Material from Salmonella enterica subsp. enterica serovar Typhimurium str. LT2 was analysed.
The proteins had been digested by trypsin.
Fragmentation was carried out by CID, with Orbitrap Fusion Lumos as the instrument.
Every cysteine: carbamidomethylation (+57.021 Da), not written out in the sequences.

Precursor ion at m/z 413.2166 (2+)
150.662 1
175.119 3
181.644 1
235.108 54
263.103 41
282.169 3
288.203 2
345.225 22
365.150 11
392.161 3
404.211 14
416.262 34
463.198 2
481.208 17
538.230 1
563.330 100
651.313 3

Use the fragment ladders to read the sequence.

Precursor m/z = 413.2166, charge = 2+, neutral mass = 824.419 Da.

The y-ion series, read from the C-terminus, with a start of 19.018 (water plus a proton):
y1 175.119: +156.101 = R
y2 288.203: +113.084 = L/I
y3 345.225: +57.022 = G
y4 416.262: +71.037 = A
y5 563.330: +147.068 = F
Mass difference, last y ion to MH+: 262.10 = a gap, perhaps D + F, or M + M

b ions in order from the N-terminus, measured from a proton (1.007):
b2 263.103: +262.096 = a gap, perhaps D + F, or M + M
b4 481.208: +218.105 = a gap, perhaps A + F
b5 538.230: +57.022 = G
b6 651.313: +113.083 = L/I
From the end of the b ladder to the whole peptide (MH+, less water): 156.10 = R

Partial sequence: [262.096]FAGLR. L stands for leucine or isoleucine, which have the same mass.

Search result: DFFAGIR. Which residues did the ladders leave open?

DF accounts for the 262.096 gap (calc. 262.095).
Its calculated mass is 824.418 Da, and the precursor gives 824.419.

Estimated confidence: secure, 99%
Peaks accounted for:
mz,ion
175.119,y1
288.203,y2
345.225,y3
416.262,y4
563.330,y5
282.169,y5^2
263.103,b2
481.208,b4
538.230,b5
651.313,b6
392.161,b3-H2O
463.198,b4-H2O
235.108,a2
404.211,p-H2O^2